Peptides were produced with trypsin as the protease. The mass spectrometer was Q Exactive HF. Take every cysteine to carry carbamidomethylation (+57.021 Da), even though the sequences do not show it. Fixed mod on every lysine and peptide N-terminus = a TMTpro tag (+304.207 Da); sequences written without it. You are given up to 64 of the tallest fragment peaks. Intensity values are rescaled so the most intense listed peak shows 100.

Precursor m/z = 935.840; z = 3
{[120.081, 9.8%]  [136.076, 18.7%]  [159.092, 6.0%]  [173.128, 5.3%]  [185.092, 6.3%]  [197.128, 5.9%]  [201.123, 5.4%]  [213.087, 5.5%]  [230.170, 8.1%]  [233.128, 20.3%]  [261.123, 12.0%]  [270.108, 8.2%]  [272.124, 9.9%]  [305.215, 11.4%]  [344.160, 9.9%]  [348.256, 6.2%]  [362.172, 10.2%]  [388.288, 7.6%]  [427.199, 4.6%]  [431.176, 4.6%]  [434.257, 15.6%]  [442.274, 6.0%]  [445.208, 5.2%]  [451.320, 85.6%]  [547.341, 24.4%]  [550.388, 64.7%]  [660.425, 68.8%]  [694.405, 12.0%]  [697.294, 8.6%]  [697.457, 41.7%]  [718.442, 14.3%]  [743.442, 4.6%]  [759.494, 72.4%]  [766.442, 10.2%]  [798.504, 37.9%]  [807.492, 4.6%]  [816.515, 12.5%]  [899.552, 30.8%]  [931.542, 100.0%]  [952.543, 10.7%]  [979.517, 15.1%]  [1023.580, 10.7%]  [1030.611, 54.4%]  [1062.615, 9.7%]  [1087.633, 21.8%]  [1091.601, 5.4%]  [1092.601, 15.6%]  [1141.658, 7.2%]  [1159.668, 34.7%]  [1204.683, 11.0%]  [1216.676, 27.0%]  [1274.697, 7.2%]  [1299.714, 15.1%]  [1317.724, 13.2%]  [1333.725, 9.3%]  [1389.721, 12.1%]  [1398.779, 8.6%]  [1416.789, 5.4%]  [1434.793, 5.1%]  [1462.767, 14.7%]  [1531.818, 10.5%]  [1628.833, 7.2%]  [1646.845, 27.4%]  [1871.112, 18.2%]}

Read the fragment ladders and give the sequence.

Since the precursor at m/z 935.840 has charge 3+, its neutral mass is 2804.498 Da.

Start at 19.018 (water plus a proton) and follow the y series from the C-terminus:
y1 451.320: +432.302 = K(+304.21)
y2 550.388: +99.068 = V
y3 697.457: +147.069 = F
y4 798.504: +101.047 = T
y5 899.552: +101.048 = T
y6 1062.615: +163.063 = Y
y7 1159.668: +97.053 = P
y8 1274.697: +115.029 = D
y9 1389.721: +115.024 = D
Step from the final y ion to the whole peptide (MH+): 1415.78 = a gap of unknown composition

b ions: N-terminus first, starting mass one proton (1.007):
b1 434.257: +433.250 = E with the terminal +304.21
b2 547.341: +113.084 = L/I
b3 660.425: +113.084 = L/I
b4 759.494: +99.069 = V
b5 816.515: +57.021 = G
b6 931.542: +115.027 = D
b7 1030.611: +99.069 = V
b8 1087.633: +57.022 = G
b9 1216.676: +129.043 = a mass that would fit E
b10 1317.724: +101.048 = T
b11 1416.789: +99.065 = V
b12 1531.818: +115.029 = D
b13 1646.845: +115.027 = D

That gives ELLVGDVG[129.043]TVDDPYTTFVK; these steps do not settle the rest. I and L are not distinguished.

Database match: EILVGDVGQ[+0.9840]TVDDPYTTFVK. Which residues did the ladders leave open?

129.043 Da is Q[+0.9840], whose residues add up to 129.043.
Calculated mass 2804.498 Da; observed 2804.498 Da.

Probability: 0.99
Assignments: y1+ at 451.320, y2+ at 550.388, y3+ at 697.457, y4+ at 798.504, y5+ at 899.552, y6+ at 1062.615, y7+ at 1159.668, y8+ at 1274.697, y9+ at 1389.721, b1+ at 434.257, b2+ at 547.341, b3+ at 660.425, b4+ at 759.494, b5+ at 816.515, b6+ at 931.542, b7+ at 1030.611, b8+ at 1087.633, b9+ at 1216.676, b10+ at 1317.724, b11+ at 1416.789, b12+ at 1531.818, b13+ at 1646.845, y7-H2O+ at 1141.658, b10-H2O+ at 1299.714, b11-H2O+ at 1398.779, b13-H2O+ at 1628.833, internal TV-CO at 173.128, internal DP-CO at 185.092, internal TV at 201.123, internal DP at 213.087, internal PY-CO at 233.128, internal PY at 261.123, internal VGD at 272.124, internal PYT-H2O at 344.160, internal PYT at 362.172, internal TVDD at 431.176, Imm-F at 120.081, Imm-Y at 136.076, intact tag at 305.215